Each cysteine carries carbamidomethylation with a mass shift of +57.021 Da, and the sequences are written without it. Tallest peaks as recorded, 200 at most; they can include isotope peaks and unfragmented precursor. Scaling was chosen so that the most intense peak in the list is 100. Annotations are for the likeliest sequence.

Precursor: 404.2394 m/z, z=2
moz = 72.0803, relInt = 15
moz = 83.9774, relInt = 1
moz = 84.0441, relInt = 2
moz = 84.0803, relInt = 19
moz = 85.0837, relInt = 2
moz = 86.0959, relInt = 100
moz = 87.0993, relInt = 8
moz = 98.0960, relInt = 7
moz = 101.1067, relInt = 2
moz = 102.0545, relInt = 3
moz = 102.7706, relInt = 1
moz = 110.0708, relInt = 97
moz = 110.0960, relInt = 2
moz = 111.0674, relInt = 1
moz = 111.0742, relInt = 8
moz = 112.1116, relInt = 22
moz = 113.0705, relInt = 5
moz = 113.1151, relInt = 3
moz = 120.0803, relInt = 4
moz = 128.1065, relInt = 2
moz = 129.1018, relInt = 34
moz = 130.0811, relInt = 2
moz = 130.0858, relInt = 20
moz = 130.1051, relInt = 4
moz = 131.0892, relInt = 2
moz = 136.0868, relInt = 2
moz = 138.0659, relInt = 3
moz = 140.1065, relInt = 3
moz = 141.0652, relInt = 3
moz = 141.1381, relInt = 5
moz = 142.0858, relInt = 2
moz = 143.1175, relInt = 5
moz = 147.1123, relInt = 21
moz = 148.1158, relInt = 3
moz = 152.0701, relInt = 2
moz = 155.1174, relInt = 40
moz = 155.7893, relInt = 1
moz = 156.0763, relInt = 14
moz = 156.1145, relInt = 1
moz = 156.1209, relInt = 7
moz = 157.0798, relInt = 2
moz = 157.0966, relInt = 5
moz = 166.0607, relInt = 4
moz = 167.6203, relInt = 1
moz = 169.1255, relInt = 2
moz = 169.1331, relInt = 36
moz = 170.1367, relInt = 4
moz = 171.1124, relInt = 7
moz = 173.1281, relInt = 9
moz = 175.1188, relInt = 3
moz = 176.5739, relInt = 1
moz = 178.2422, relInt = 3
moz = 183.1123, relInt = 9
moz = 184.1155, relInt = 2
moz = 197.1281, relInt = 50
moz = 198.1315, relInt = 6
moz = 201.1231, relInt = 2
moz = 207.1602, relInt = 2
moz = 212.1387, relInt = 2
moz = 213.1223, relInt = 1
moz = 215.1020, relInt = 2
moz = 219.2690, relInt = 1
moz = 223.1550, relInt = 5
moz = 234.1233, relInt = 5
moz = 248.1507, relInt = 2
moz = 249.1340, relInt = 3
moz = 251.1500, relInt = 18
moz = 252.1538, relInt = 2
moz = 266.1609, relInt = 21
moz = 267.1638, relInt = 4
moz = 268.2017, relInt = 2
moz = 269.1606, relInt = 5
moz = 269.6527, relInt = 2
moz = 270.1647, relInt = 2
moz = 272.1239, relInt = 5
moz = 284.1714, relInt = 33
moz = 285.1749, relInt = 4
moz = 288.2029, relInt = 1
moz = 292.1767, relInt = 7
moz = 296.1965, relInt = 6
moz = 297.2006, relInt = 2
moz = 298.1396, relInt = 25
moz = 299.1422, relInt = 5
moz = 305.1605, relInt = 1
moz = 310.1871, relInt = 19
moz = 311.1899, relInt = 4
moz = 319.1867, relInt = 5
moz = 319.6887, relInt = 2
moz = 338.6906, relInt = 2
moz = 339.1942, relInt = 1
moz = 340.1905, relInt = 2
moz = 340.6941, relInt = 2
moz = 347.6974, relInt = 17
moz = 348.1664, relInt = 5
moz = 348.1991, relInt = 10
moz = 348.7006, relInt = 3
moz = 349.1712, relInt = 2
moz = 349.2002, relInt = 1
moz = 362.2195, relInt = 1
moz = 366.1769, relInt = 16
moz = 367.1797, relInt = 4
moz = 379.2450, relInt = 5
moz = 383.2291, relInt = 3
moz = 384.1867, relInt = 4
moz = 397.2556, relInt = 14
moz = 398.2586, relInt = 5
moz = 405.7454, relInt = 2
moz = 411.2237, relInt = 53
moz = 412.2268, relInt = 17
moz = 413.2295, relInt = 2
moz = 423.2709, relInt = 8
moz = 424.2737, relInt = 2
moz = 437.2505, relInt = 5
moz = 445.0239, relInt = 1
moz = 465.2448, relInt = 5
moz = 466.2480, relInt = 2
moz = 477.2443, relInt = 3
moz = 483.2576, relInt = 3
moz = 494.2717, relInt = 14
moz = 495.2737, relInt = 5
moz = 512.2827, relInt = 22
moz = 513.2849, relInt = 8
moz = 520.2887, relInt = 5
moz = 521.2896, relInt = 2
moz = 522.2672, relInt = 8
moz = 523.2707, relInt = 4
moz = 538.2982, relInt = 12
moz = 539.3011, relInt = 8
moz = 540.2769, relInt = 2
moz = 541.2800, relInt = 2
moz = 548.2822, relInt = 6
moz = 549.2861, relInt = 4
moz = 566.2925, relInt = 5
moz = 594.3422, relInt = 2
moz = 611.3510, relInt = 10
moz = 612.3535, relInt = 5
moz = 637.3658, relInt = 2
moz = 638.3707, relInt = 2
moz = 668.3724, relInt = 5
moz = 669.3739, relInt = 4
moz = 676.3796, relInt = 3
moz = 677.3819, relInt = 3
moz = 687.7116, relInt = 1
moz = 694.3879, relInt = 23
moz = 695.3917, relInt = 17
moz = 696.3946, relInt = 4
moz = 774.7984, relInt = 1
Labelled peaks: no ion series assigned
Likeliest peptide: no reliable match

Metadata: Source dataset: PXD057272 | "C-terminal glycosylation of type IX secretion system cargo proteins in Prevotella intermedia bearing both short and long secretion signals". Species of origin: Prevotella intermedia ATCC 25611 = DSM 20706. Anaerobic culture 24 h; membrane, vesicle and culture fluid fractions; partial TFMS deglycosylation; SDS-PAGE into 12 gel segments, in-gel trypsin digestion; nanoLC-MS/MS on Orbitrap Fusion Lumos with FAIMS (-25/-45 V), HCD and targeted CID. Conditions of this sample: strain: ATCC 25611; medium: brain-heart infusion and tryptic soy broth with hemin, vitamin K and cysteine; time: 24 h growth. Digestion: trypsin. The instrument was Orbitrap Fusion Lumos.